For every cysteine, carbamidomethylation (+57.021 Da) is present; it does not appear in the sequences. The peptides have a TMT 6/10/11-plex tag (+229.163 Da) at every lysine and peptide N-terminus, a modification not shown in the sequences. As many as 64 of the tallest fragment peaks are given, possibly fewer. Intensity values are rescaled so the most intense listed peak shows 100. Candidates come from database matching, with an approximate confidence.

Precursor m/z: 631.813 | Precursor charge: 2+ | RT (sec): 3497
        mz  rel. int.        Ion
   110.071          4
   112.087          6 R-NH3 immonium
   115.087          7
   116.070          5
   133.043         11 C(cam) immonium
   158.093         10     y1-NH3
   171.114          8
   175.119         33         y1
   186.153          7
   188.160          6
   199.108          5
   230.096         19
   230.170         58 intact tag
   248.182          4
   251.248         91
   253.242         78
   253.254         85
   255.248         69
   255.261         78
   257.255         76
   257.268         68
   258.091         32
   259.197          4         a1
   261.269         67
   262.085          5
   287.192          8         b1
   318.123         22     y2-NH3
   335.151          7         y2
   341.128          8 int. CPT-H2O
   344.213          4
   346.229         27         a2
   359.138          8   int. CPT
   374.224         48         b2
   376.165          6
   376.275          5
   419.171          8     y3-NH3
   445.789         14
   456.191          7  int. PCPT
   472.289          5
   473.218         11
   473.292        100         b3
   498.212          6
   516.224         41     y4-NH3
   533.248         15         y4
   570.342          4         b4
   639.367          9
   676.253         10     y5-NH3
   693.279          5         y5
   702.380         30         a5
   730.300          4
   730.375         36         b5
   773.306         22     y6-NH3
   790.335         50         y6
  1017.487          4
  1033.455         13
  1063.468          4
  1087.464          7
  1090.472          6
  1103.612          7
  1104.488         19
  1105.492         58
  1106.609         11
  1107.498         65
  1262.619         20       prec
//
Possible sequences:
  GSVPCPTCR | almost certain
Modified residues: only the fixed ones
Matched intensity: 38%
Bonds covered: 7 of 8
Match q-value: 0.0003
Protein match: Transmembrane protein 106B (MGAL_10B051853, A0A8B6CCV5)
Organism: Mytilus galloprovincialis
Precursor neutral mass: 1261.611 Da

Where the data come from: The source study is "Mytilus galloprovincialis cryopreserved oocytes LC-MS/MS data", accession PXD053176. In terms of species, the sample is from Mytilus galloprovincialis. Sample conditions: material: oocytes; multiplexed conditions: seawater control, DMSO 1.5 M, ethylene glycol 1.5 M, each cryoprotectant with flash freezing or monitored slow freezing; fraction: 4. Digestion was done with trypsin. Tandem mass spectra were obtained on LTQ Orbitrap Elite.